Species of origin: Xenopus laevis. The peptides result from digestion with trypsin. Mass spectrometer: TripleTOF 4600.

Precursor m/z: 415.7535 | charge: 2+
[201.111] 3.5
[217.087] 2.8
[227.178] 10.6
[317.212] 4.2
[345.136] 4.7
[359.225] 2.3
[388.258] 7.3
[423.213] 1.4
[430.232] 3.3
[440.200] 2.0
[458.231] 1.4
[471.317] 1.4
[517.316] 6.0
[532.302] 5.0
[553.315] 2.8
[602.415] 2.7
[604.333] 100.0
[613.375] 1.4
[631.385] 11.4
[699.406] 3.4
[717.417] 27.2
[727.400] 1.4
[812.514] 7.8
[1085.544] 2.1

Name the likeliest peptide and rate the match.
LLSEAGLK
Est. probability: 98%
Alternative assignments: nothing close

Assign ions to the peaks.
y6 = 604.33, y7 = 717.42, b2 = 227.18, y4 = 388.26, y7-H2O = 699.41

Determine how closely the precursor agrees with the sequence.
That is an error of +1.8 ppm, since the calculated m/z is 415.7527.

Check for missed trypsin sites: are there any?
No, none.